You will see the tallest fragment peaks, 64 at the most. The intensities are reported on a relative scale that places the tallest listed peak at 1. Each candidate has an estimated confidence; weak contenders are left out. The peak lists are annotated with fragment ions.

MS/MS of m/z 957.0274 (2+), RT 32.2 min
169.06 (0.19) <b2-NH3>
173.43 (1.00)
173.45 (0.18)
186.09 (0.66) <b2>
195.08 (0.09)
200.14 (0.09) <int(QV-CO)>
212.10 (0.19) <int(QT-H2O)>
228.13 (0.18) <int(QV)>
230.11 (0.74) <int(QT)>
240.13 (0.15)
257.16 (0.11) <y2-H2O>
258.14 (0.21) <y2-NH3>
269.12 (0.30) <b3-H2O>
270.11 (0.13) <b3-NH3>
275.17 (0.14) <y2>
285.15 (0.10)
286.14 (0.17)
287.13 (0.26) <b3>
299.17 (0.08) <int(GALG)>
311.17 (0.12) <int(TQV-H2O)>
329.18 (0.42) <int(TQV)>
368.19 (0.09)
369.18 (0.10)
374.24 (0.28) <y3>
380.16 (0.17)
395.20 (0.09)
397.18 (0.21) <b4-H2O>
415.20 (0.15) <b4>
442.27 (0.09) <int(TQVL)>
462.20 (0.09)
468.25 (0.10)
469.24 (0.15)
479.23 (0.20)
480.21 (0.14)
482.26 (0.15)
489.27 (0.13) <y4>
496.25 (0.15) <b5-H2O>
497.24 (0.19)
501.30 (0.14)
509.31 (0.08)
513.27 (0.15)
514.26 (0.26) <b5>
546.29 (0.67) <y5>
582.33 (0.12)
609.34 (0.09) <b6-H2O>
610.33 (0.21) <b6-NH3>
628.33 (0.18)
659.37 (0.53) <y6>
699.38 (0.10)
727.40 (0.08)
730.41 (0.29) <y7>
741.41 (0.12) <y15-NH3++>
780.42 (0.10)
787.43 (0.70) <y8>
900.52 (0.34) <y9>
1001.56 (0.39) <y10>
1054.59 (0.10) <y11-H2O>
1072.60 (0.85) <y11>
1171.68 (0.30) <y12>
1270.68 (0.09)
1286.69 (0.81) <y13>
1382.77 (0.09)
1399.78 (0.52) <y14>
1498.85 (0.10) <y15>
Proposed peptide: GQTQVLN[Deamidated]VATLGALGDVQK
Confidence: 90%
PTMs: deamidation on N7
Molecular formula: C82H141N23O29
Calculated monoisotopic mass: 1912.0266 Da
Precursor mass error: +7.2 ppm
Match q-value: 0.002
From protein: Polyribonucleotide nucleotidyltransferase (pnp, Q18BI4)
Position in protein: 348-366
Species: Clostridioides difficile

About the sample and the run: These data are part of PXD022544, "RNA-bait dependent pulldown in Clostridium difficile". The sample is from Clostridioides difficile 630. The sample: strain: 630; material: cell lysate; extract: RNA-bait pull-down eluate (streptavidin beads). The protease here was trypsin. Acquisition: HCD on Orbitrap Fusion.